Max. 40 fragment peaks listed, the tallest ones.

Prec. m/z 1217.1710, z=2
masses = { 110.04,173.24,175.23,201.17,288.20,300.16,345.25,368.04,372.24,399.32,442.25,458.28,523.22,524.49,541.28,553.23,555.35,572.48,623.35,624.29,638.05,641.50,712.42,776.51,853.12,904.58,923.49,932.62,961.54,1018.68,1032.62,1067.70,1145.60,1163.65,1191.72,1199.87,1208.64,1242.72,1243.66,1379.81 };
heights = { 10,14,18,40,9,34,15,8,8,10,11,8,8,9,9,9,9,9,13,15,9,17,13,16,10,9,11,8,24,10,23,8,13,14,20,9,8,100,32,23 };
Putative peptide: TVVVGNAAQTLHPIAGQGFNLGLR
Chance of being right: 99%
Lower-ranked matches: none
Mods: none
Error: -0.6 ppm
Intensity explained: 82%
Bonds covered: 18 of 23
Precursor neutral mass: 2432.327 Da
Explained peaks:
- imm H, 110.04
- a2, 173.24
- y1, 175.23
- b2, 201.17
- y2, 288.20
- b3, 300.16
- y3, 345.25
- b4, 399.32
- y4, 458.28
- b6-NH3, 553.23
- y5-NH3, 555.35
- y5, 572.48
- b7-H2O, 623.35
- b7-NH3, 624.29
- b7, 641.50
- b8, 712.42
- y7, 776.51
- y8, 904.58
- b10-H2O, 923.49
- y18^2, 932.62
- y9, 961.54
- y10, 1032.62
- y21^2, 1067.70
- y11, 1145.60
- b12, 1191.72
- y12, 1242.72
- y12 M+1, 1243.66
- y13, 1379.81

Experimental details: Conditions of this sample: organism: Salmonella enterica serovar Typhimurium; material: cells; medium: M9CA medium with glucose. Proteins were digested with trypsin. Analysis was carried out on Orbitrap Fusion Lumos. Fragments were measured at unit resolution, so match them within 0.5 m/z.